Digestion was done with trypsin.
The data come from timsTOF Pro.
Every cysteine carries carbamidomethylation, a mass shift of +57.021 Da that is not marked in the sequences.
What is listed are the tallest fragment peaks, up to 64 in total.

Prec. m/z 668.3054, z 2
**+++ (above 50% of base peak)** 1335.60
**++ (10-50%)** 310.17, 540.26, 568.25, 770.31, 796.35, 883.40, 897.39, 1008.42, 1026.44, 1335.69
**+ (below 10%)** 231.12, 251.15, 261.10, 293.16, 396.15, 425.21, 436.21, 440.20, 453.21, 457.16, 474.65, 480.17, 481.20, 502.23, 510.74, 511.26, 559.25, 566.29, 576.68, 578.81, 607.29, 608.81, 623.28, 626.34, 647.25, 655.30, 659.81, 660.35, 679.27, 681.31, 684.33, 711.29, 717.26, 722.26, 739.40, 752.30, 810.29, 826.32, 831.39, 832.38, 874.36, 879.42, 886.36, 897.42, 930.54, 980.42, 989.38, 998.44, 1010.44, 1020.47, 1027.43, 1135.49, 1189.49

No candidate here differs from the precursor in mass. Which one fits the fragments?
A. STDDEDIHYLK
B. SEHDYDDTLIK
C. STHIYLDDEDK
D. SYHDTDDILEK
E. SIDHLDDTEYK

Answer: E (SIDHLDDTEYK).

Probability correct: 0.99
Fragment ions: 1335.60: precursor; 883.40: y_7; 310.17: y_2; 1026.44: b_9; 1008.42: b_9-H2O; 770.31: y_6; 568.25: y_9++; 796.35: b_7; 897.39: b_8; 540.26: y_4; 1135.49: y_9; 1020.47: y_8; 566.29: b_5; 681.31: b_6; 998.44: a_9; 659.81: precursor-NH3++; 510.74: y_8++; 655.30: y_5; 1189.49: b_10; 453.21: b_4; 752.30: y_6-H2O; 425.21: a_4; 502.23: y_8-NH3++; 559.25: y_9-H2O++; 440.20: b_8-H2O++; 481.20: internal-DHLD